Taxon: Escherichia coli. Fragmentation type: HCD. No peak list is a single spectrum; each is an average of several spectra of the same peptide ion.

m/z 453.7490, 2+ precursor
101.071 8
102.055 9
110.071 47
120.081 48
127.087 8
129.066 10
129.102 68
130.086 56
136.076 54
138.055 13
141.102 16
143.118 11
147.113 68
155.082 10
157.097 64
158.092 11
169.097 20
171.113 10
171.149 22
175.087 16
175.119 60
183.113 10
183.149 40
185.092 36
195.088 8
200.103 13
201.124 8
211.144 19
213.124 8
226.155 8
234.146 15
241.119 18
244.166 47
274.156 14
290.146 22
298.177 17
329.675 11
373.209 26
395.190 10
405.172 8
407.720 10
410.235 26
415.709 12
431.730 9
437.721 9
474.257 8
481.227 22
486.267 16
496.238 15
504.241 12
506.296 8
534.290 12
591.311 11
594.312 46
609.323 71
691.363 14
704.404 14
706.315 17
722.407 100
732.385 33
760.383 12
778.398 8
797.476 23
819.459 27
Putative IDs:
1. SPLLTPEK and a sodium ion in place of a proton (+21.982 Da), position not fixed by the fragments	fairly confident, 95%
Fragment assignments:
101.071 8 n/a
102.055 9 n/a
110.071 47 n/a
120.081 48 n/a
127.087 8 n/a
129.066 10 n/a
129.102 68 y1-H2O
130.086 56 y1-NH3
136.076 54 n/a
138.055 13 n/a
141.102 16 n/a
143.118 11 n/a
147.113 68 y1
155.082 10 n/a
157.097 64 a2
158.092 11 n/a
169.097 20 n/a
171.113 10 n/a
171.149 22 n/a
175.087 16 n/a
175.119 60 n/a
183.113 10 n/a
183.149 40 n/a
185.092 36 b2
195.088 8 n/a
200.103 13 n/a
201.124 8 n/a
211.144 19 n/a
213.124 8 n/a
226.155 8 n/a
234.146 15 n/a
241.119 18 n/a
244.166 47 n/a
274.156 14 n/a
290.146 22 n/a
298.177 17 b3
329.675 11 n/a
373.209 26 n/a
395.190 10 y3
405.172 8 n/a
407.720 10 n/a
410.235 26 y7++
415.709 12 n/a
431.730 9 n/a
437.721 9 n/a
474.257 8 n/a
481.227 22 n/a
486.267 16 n/a
496.238 15 y4
504.241 12 n/a
506.296 8 n/a
534.290 12 n/a
591.311 11 y5-H2O
594.312 46 n/a
609.323 71 y5
691.363 14 n/a
704.404 14 n/a
706.315 17 n/a
722.407 100 y6
732.385 33 a7
760.383 12 b7
778.398 8 n/a
797.476 23 n/a
819.459 27 y7